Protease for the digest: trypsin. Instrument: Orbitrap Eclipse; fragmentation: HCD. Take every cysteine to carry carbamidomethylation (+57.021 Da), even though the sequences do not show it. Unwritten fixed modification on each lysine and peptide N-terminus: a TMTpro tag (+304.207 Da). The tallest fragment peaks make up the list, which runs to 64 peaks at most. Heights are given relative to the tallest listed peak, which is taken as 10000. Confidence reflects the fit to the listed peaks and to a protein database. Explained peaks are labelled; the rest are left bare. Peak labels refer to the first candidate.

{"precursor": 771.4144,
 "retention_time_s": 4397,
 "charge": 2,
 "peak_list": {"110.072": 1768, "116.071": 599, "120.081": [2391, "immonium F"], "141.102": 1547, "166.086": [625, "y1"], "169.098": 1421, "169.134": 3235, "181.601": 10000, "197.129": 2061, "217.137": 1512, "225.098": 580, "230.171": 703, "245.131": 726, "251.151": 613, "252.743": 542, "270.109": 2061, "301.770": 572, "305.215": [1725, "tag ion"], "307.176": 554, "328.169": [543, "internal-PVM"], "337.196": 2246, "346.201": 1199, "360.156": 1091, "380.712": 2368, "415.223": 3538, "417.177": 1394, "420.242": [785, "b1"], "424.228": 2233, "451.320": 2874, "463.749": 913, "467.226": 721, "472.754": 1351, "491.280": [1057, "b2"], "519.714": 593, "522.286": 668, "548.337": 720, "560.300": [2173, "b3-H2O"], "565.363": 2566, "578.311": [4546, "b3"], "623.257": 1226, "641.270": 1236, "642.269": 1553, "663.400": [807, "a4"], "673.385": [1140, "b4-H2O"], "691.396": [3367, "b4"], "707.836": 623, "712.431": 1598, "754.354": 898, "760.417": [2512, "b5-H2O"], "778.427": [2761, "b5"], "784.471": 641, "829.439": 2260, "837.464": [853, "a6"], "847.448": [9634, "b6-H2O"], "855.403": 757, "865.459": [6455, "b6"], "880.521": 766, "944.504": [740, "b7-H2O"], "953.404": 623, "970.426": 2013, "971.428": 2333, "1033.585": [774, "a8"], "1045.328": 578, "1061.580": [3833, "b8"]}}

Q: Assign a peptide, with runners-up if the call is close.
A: DASLSSPVMLAF, 99%

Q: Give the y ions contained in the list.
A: y1.

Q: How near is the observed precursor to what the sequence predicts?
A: Calculation gives m/z 771.4139, hence an error of +0.7 ppm.

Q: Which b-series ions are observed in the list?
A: b1, b2, b3, b4, b5, b6 and b8.

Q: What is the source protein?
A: Translin-associated protein X (Tsnax, Q9QZE7), residues 28 to 39.